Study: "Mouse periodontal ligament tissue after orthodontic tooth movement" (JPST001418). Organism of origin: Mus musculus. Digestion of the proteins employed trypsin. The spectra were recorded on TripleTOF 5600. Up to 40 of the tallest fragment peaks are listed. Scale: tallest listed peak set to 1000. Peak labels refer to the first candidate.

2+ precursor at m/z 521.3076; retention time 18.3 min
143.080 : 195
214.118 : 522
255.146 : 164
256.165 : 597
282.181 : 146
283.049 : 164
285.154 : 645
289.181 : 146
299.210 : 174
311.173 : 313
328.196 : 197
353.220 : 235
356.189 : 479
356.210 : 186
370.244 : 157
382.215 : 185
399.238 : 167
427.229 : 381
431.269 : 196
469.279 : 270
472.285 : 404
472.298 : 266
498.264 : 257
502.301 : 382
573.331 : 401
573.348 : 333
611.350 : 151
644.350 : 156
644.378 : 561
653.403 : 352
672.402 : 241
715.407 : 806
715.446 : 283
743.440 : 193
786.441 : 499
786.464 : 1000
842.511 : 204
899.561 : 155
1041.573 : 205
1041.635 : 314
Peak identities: 289.18 y3+, 431.27 y5+, 502.30 y6+, 573.33 y7+, 644.38 y8+, 715.41 y9+, 786.44 y10+, 143.08 b2+, 256.17 b3+, 469.28 b6+, 611.35 b8+, 214.12 int AAA, 285.15 int AAAA
Match: AAIAAAAAAAAAK
Confidence: almost certain, 99%
Mods: none; Calculated mass: 1040.5978 Da; Error: +2.7 ppm; Neutral mass: 1040.601 Da; Residues the ladder does not order: A11-K13